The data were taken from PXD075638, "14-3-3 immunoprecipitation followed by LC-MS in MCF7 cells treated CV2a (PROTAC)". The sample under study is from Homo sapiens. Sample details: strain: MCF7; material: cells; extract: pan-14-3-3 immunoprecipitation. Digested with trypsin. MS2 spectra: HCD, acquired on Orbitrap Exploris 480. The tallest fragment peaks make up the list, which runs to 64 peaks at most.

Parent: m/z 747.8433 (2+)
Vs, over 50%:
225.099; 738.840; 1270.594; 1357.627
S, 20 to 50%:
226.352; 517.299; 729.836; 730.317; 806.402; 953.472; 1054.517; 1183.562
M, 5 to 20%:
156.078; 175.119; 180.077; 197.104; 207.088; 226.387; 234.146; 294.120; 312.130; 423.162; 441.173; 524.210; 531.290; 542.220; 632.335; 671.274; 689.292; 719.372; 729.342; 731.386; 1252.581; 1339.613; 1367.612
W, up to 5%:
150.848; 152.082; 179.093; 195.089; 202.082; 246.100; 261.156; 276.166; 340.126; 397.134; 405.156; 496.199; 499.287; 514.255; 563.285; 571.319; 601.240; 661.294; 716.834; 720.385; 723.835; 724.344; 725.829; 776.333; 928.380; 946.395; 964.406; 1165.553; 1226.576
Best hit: HSSETFSSTPSATR
Confidence: very high, 99%
Calculated mass: 1493.6746 Da
Error: -1.7 ppm
Explained intensity: 70%
Cleavages seen: 11 of 13
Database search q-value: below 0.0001
Measured neutral mass: 1493.672 Da
Order not fixed by the main ion series: P10-A12
Matched peaks:
mz,ion
175.12,y1
197.10,a2
207.09,b2-18
225.10,b2
276.17,y2
294.12,b3-18
312.13,b3
423.16,b4-18
441.17,b4
524.21,b5-18
531.29,y5
542.22,b5
632.34,y6
661.29,a6
671.27,b6-18
689.29,b6
719.37,y7
738.84,p-18^2+
806.40,y8
946.40,b9-18
953.47,y9
964.41,b9
1054.52,y10
1165.55,y11-18
1183.56,y11
1252.58,y12-18
1270.59,y12
1339.61,y13-18
1357.63,y13